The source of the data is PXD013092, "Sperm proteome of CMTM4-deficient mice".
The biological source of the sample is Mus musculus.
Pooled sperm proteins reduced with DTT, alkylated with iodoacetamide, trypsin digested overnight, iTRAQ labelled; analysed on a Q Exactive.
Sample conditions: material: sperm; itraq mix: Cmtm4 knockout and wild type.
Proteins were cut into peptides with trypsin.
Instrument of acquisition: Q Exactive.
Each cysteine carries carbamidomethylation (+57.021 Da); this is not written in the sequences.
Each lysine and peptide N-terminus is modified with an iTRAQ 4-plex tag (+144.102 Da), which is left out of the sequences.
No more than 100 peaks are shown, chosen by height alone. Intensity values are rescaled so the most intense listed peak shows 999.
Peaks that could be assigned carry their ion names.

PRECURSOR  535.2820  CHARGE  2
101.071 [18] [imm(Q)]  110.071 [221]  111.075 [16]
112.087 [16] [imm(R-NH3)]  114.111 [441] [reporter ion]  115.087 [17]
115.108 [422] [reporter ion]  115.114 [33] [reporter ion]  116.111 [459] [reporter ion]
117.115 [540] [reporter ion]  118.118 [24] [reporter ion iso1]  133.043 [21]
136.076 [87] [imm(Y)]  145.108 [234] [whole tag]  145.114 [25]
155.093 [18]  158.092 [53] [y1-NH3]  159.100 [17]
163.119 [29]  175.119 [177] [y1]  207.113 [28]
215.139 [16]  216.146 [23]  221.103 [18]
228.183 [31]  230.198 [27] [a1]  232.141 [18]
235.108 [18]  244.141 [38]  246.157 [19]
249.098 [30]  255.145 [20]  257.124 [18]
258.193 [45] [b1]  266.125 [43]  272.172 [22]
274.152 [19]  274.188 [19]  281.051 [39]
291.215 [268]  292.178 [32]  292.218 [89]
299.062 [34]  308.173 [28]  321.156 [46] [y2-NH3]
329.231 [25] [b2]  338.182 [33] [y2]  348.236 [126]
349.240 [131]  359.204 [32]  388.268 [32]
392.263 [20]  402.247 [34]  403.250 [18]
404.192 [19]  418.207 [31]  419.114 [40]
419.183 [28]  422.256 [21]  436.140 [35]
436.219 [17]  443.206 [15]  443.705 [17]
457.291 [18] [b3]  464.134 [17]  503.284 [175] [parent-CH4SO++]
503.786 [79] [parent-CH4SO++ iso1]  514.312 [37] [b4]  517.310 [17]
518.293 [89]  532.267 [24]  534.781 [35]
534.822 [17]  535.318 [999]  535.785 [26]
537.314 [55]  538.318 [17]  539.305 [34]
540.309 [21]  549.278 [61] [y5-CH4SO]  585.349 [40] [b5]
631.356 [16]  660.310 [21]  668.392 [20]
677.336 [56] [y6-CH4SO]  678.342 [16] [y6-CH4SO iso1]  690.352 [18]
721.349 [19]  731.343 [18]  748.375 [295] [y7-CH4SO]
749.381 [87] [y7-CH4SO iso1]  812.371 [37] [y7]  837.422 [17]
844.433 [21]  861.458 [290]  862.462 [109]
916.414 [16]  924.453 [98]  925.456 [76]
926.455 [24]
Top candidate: IAQGAM(+15.99)YR (secure, 99%)
Modifications: oxidation on M6; Elemental formula: C43[13C]3H76N13[15N]O13S; Share of listed intensity explained: 47%; Backbone bonds with an ion: 7 of 7